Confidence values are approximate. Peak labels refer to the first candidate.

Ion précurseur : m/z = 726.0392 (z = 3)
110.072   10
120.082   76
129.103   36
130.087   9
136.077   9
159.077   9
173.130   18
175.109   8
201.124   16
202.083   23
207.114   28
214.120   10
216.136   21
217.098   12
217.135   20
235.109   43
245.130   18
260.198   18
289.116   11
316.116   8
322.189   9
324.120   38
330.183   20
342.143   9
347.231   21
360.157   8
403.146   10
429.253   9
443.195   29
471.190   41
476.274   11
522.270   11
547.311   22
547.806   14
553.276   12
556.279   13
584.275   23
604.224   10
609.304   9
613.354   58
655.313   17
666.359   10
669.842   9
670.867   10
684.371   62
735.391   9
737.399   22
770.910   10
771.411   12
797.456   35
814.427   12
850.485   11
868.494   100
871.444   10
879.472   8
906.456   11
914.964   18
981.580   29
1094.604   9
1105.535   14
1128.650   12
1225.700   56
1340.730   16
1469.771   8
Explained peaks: y2 = 260.198; y3 = 347.231; y4 = 476.274; y5 = 547.311; y6 = 684.371; y7 = 797.456; y8 = 868.494; y9 = 981.580; y10 = 1128.650; y11 = 1225.700; y11^2+ = 613.354; y12 = 1340.730; y12^2+ = 670.867; y13 = 1469.771; y13^2+ = 735.391; y14^2+ = 770.910; y15^2+ = 814.427; y16^2+ = 871.444; y17^2+ = 914.964; b2 = 235.109; y6-H2O = 666.359; y8-H2O = 850.485; y17-NH3^2+ = 906.456; b2-H2O = 217.098; b3-H2O = 330.183; a2 = 207.114; internal SA = 159.077; internal SI-CO = 173.130; internal SI = 201.124; internal SN = 202.083; internal SK = 216.136; internal PF-CO = 217.135; internal PF = 245.130; internal SNS = 289.116; internal AED = 316.116; internal AIH = 322.189; internal DPF = 360.157; internal SAED = 403.146; internal PFIA = 429.253; imm(H) = 110.072; imm(F) = 120.082; y14^2+ isotope = 771.411
Sequence: FSISNSAEDPFIAIHAESKL, 0.99
Chemical formula: C98H150N24O32; Calculated mass: 2175.0848 Da; Precursor error: +5.0 ppm; Intensity explained: 72%; Cleavages seen: 17 of 19

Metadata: The biological source of the sample is Homo sapiens. Conditions of this sample: material: saliva; clinical group: healthy. Fragmentation type: HCD.